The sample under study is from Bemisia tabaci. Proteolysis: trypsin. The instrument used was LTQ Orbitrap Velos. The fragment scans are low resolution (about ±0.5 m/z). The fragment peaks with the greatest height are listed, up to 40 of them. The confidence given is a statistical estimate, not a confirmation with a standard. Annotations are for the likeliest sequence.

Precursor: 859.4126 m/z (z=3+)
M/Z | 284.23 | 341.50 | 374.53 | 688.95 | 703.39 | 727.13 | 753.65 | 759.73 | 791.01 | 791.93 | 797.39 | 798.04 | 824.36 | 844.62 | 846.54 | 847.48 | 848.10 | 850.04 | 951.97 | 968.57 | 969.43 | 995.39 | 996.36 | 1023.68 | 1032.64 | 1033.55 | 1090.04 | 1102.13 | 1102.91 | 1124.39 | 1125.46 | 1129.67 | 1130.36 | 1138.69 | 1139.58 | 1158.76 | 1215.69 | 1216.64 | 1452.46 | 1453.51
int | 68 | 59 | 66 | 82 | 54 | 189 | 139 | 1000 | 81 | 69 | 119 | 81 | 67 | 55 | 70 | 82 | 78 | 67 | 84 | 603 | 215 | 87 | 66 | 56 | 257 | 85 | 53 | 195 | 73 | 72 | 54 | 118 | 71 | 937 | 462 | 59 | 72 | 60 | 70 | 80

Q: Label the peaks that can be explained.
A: y(6) 703.39, y(8) +EY 995.39, y(12) 1452.46, y(13)^2+ +K 791.01, y(16)^2+ +PEE 968.57, y(17)^2+ +K 1032.64, y(17)^3+ 688.95, y(18)^2+ +D 1090.04, y(19)^2+ +P 1138.69, y(19)^3+ 759.73, y(20)^3+ +N 797.39, b(9) 1124.39, b(12) +PTM 1453.51, b(18)^2+ 1102.13, b(19)^2+ +L 1158.76, b(20)^2+ +N 1215.69, y(19)-H2O^2+ 1129.67, y(19)-H2O^3+ or y(19)-NH3^3+ 753.65, b(9) isotope 1125.46

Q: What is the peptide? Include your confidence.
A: WNPDKPEEKPTMQEYTIDLNK [firm]

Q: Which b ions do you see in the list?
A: b9, b12, b18, b19 and b20.

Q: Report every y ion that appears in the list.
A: y6, y8, y12, y13, y16, y17, y18, y19 and y20.

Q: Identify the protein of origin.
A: Succinate dehydrogenase [ubiquinone] iron-sulfur subunit, mitochondrial (BEMITA_LOCUS572, A0A9P0EVT8), residues 46 to 66.

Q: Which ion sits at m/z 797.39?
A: m/z 797.39 represents y(20)^3+, namely the last 20 residues (NPDKPEEKPTMQEYTIDLNK), charge 3+.